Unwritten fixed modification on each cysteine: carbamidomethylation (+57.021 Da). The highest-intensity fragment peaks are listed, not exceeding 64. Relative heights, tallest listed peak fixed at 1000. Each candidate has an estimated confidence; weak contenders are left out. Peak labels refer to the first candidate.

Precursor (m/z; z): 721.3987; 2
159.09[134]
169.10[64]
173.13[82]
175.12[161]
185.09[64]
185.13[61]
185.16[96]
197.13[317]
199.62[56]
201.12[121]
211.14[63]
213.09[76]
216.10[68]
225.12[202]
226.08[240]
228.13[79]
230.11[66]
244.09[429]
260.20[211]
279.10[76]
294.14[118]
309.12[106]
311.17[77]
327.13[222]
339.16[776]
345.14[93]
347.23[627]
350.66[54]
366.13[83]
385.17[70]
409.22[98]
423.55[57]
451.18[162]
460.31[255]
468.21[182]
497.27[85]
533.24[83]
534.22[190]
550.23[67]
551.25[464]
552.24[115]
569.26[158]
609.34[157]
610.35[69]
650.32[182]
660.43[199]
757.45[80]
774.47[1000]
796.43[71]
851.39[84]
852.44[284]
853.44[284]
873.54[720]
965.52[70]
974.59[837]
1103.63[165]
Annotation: 173.13 [int. TV-28] | 197.13 [a_2] | 201.12 [int. TV] | 216.10 [int. NE-28] | 225.12 [b_2] | 226.08 [int. NE-18] | 228.13 [int. LN] | 244.09 [int. NE] | 260.20 [y_2] | 311.17 [a_3] | 327.13 [int. NET-18] | 339.16 [b_3] | 345.14 [int. NET] | 347.23 [y_3] | 451.18 [b_4-17] | 460.31 [y_4] | 468.21 [b_4] | 551.25 [b_5-18] | 569.26 [b_5] | 609.34 [y_11^2] | 650.32 [b_6-18] | 660.43 [y_6] | 774.47 [y_7] | 851.39 [b_8-18] | 873.54 [y_8] | 974.59 [y_9] | 1103.63 [y_10]
Interpretation: [Gln->pyro-Glu]-QLNETVNSLLSLK
P(correct): 99%
Molecular formula: C63H108N16O22; Calculated monoisotopic mass: 1440.7824 Da; Error: +0.3 ppm; Backbone bonds with an ion: 9 of 12

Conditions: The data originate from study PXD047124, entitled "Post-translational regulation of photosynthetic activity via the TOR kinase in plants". The sample was prepared from Nicotiana benthamiana. The protease used was trypsin. The fragmentation method was HCD, and the measurements were made on Q Exactive.